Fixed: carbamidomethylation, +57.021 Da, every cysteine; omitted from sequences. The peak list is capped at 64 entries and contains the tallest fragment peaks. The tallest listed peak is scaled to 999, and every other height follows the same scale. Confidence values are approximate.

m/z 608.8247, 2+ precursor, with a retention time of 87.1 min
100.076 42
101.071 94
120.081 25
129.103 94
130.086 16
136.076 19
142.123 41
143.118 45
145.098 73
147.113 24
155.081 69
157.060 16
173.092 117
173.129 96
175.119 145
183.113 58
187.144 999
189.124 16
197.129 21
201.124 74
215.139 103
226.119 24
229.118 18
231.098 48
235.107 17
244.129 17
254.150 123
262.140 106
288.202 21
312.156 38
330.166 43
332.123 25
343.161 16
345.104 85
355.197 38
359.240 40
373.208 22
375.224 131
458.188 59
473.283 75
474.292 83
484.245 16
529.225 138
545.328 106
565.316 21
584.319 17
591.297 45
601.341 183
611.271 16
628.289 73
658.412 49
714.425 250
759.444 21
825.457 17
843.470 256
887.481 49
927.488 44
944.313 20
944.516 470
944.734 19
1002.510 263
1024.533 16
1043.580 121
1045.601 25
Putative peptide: TIDNDIAVIDK (high)
Modifications: none
Molecular formula: C52H89N13O20
Error: +0.1 ppm
Bond coverage: 8 of 10
Neutral mass: 1215.635 Da
Ion assignments:
100.076 42 ?
101.071 94 ?
120.081 25 ?
129.103 94 y1-H2O
130.086 16 y1-NH3
136.076 19 ?
142.123 41 ?
143.118 45 ?
145.098 73 ?
147.113 24 y1
155.081 69 ?
157.060 16 ?
173.092 117 ?
173.129 96 ?
175.119 145 ?
183.113 58 ?
187.144 999 a2
189.124 16 ?
197.129 21 b2-H2O
201.124 74 ?
215.139 103 b2
226.119 24 ?
229.118 18 ?
231.098 48 ?
235.107 17 ?
244.129 17 y2-H2O
254.150 123 ?
262.140 106 y2
288.202 21 ?
312.156 38 b3-H2O
330.166 43 b3
332.123 25 ?
343.161 16 internal IDN
345.104 85 internal DND
355.197 38 ?
359.240 40 ?
373.208 22 ?
375.224 131 y3
458.188 59 internal IDND
473.283 75 ?
474.292 83 y4
484.245 16 ?
529.225 138 ?
545.328 106 y5
565.316 21 ?
584.319 17 ?
591.297 45 ?
601.341 183 ?
611.271 16 ?
628.289 73 ?
658.412 49 y6
714.425 250 ?
759.444 21 ?
825.457 17 ?
843.470 256 ?
887.481 49 y8
927.488 44 ?
944.313 20 ?
944.516 470 ?
944.734 19 ?
1002.510 263 y9
1024.533 16 ?
1043.580 121 ?
1045.601 25 ?

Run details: The peptides come from proteins digested with trypsin. The mass spectrometer used for acquisition was Q Exactive.